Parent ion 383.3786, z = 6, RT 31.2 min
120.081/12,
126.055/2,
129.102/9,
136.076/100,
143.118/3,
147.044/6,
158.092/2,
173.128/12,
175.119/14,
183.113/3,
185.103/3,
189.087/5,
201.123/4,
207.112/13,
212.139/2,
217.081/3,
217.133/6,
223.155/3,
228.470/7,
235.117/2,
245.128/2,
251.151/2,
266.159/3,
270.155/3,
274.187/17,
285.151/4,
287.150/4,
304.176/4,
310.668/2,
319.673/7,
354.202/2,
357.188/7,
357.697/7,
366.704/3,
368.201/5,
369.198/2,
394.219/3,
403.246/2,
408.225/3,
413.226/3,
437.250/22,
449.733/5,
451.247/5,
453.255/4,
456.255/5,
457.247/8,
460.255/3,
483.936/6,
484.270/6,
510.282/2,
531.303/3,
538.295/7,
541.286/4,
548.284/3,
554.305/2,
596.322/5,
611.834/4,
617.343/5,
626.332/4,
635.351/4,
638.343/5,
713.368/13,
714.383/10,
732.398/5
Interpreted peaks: 120.081 -> immonium F, 158.092 -> y1-NH3, 175.119 -> y1, 185.103 -> y3(2+), 266.159 -> b4(2+), 270.155 -> y5(2+), 287.150 -> b2-NH3, 304.176 -> b2, 369.198 -> y3, 403.246 -> b3, 408.225 -> y11(3+), 456.255 -> b12(3+), 460.255 -> y13(3+), 483.936 -> y14(3+), 484.270 -> y14(3+) M+1, 531.303 -> b4, 596.322 -> y6, 611.834 -> y11(2+), 732.398 -> b13(2+)
Leading candidate: FRVQVSEAGVHRPHVGGIHGR
Probability correct: 0.99
Competing matches: none close
Formula: C100H159N37O26 | Theoretical neutral mass: 2294.2257 Da | Error: +1.0 ppm | Explained intensity: 20% | Protein match: E3 ubiquitin-protein ligase UHRF2 (UHRF2, Q96PU4) | Location: 461-481 | Protein's organism: Homo sapiens | Observed mass: 2294.228 Da | Residues whose order the peaks leave open: F1-R2, V5-E7, G9-V10, H11-R12, H14-V15, G17-I18, H19-G20

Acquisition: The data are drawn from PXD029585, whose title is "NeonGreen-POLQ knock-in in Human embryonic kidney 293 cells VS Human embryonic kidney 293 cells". The sample derives from Homo sapiens. Sample details: strain: HEK-293T; material: nuclear extract; extract: mNeonGreen-Trap immunoprecipitation. Digestion was done with trypsin. Data were collected with HCD fragmentation on Orbitrap Exploris 480.